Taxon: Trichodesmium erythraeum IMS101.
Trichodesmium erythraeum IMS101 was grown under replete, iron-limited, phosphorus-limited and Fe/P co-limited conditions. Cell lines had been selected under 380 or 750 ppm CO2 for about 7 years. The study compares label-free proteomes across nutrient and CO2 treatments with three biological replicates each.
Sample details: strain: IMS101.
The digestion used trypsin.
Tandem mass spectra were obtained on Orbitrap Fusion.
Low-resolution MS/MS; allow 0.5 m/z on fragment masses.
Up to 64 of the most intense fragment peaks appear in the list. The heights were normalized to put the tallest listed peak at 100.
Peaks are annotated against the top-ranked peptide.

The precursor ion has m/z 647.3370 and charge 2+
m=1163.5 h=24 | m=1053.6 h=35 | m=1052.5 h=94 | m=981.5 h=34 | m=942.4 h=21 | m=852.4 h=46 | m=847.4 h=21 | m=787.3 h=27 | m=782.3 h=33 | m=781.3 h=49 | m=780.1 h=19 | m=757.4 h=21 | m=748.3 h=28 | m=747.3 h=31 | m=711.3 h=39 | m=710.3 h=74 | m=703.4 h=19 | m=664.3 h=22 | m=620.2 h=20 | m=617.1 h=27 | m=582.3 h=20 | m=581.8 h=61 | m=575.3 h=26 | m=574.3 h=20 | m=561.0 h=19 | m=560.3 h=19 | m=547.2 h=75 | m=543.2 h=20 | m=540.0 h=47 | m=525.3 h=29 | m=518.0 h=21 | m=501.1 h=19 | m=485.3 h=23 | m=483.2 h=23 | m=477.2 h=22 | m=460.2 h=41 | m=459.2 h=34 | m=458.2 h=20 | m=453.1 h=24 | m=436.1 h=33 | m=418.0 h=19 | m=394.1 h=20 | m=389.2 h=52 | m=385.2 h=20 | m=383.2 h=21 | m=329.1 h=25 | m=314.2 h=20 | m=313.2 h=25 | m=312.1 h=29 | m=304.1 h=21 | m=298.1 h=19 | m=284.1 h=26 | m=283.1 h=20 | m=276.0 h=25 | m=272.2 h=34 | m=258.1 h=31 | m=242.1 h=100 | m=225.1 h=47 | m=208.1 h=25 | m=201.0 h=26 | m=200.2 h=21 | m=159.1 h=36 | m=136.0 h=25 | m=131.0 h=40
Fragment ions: {"276.0": "y2 +EK", "389.2": "y3 +L", "460.2": "y4 +A", "547.2": "y5 +S", "710.3": "y6 +Y", "781.3": "y7 +A", "852.4": "y8 +A", "981.5": "y9 +E", "1052.5": "y10 +A", "242.1": "b2 +IQ", "313.2": "b3 +A", "747.3": "b7", "258.1": "y2-H2O", "1163.5": "y11-NH3", "225.1": "b2-NH3", "485.3": "a5", "136.0": "imm Y", "711.3": "y6 iso1", "1053.6": "y10 iso1"}
Best match: IQAEAAYSALEK
Conf.: 0.99
PTMs: none
Monoisotopic mass: 1292.6612 Da
Error: -1.4 ppm
Backbone bonds with an ion: 9 of 11
Taxon: Trichodesmium erythraeum